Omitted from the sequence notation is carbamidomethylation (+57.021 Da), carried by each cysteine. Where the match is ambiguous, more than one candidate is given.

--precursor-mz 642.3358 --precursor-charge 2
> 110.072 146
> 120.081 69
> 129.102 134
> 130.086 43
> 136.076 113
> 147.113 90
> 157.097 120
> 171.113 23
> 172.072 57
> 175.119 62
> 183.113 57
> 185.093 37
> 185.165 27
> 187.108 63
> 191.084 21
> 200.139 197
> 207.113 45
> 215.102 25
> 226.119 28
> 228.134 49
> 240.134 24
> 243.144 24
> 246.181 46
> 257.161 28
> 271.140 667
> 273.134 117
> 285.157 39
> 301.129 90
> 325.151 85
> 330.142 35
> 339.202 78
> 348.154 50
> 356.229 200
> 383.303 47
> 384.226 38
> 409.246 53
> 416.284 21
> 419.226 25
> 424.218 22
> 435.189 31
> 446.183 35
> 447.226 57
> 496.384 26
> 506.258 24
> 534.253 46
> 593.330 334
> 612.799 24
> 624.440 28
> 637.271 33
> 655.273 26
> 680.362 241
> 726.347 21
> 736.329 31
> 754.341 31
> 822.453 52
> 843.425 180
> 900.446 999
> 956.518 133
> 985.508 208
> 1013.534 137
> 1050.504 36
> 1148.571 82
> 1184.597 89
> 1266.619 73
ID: VGNIGYSPSYVK [0.99]
Modifications: none; Calculated mass: 1282.6558 Da; Error: +1.0 ppm; Intensity explained: 68%; Bonds covered: 10 of 11; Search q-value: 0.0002; Protein match: chitin synthase (SMACR_01800, A0A8S9A744); Location: 1067-1078; Protein's organism: Sordaria macrospora; Precursor neutral mass: 1282.657 Da; Order taken from the database: P8-S9
Peak labels: 129.102 is a2 | 130.086 is y1-NH3 | 136.076 is imm Y | 147.113 is y1 | 157.097 is b2 | 171.113 is internal IG | 172.072 is internal GN | 185.093 is internal SP | 200.139 is internal NI-CO | 228.134 is internal NI | 243.144 is a3 | 246.181 is y2 | 271.140 is b3 | 285.157 is internal GNI | 330.142 is internal YSP-H2O | 348.154 is internal YSP | 356.229 is a4 | 384.226 is b4 | 409.246 is y3 | 424.218 is b5-NH3 | 435.189 is internal YSPS | 447.226 is internal PSYV | 593.330 is y5 | 680.362 is y6 | 843.425 is y7 | 900.446 is y8 | 1013.534 is y9 | 1184.597 is y11

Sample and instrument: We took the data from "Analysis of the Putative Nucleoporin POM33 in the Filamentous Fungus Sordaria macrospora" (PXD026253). Sampled organism(s): Sordaria macrospora. The sample: material: mycelium; medium: biomalt maize medium (BMM), liquid; time: 3 days growth; extract: anti-TagRFP-T pulldown, in-gel tryptic digest. The protein sample was treated with trypsin for digestion. For these measurements the instrument was Q Exactive HF. Where isotope peaks gave a fragment's charge, it was converted to its singly charged m/z.